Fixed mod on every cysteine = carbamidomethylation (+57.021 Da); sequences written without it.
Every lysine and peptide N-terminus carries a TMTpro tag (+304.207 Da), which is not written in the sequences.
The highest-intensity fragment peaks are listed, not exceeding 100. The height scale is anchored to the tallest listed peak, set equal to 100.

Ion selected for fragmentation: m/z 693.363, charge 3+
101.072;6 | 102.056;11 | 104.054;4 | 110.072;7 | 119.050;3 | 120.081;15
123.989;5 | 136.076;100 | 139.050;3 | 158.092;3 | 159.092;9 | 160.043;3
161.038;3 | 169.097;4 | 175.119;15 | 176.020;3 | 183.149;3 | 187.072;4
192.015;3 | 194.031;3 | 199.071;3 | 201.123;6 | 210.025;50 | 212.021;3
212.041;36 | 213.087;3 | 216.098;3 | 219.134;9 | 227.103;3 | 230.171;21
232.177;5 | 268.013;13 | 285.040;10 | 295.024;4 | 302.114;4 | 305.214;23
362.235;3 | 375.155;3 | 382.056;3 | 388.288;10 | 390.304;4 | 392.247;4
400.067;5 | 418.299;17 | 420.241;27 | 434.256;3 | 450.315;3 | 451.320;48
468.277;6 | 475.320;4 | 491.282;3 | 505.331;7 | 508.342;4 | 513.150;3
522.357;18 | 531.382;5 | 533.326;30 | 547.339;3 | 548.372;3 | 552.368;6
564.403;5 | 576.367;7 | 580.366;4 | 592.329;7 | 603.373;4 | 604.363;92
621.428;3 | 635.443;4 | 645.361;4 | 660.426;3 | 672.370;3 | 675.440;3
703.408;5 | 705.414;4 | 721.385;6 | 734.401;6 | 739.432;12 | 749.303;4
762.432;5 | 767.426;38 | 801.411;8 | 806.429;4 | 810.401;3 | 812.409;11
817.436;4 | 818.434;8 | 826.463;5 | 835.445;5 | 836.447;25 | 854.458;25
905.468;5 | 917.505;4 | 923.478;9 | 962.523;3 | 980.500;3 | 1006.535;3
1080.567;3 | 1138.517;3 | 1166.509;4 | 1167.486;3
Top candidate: SLNDTYYVDSQTVLR
Chance of being right: 99%
Competing matches: -
Mods: only the fixed ones; Molecular formula: C85[13C]7H145N21[15N]2O31; Order not shown by the fragments: N3-D4, S10-L14
Assigned peaks: Imm-Q 101.072, Imm-Y 136.076, y1-17 158.092, y1 175.119, tag ion 305.214, b1 392.247, b2 505.331, y6 703.408, b4 734.401, y7-17 801.411, b5-18 817.436, y7 818.434, b5 835.445, y8 917.505, b6-18 980.500, y9 1080.567

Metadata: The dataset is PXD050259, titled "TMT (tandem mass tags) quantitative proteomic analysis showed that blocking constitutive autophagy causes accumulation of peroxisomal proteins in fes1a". In terms of species, the sample is from Arabidopsis thaliana. Recorded for this sample: material: seedlings; medium: MS solid medium. The protease used was trypsin. Fragment spectra were generated by HCD and measured on Q Exactive HF.